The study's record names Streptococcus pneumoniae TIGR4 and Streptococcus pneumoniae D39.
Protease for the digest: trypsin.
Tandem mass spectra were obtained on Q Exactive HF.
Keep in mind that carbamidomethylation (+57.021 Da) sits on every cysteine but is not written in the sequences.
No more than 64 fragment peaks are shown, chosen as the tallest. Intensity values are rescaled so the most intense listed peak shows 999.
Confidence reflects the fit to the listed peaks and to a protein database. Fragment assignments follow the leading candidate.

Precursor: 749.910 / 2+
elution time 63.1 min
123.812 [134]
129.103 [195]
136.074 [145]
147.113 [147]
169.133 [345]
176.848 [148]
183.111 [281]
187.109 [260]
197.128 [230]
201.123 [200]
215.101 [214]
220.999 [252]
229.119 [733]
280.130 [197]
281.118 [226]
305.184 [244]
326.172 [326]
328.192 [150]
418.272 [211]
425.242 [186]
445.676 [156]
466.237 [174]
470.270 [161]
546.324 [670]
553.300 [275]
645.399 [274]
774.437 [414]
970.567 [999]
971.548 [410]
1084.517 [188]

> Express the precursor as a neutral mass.
1497.805 Da; that is (m/z − 1.00728) times 2.

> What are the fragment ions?
y1 at 147.113; y3 at 305.184; y4 at 418.272; y6 at 546.324; y7 at 645.399; y8 at 774.437; y10 at 970.567; b2 at 229.119; b3 at 328.192; y1-H2O at 129.103; a2 at 201.123; internal PV-CO at 169.133; internal VS at 187.109; internal PV at 197.128; internal PVE at 326.172; internal PVEV at 425.242; internal PVEVGA at 553.300

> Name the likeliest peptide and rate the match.
#1 IDVSNPVEVGAIASK: 99%

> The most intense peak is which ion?
m/z 970.567 represents y10, namely the last 10 residues (PVEVGAIASK), charge 1+.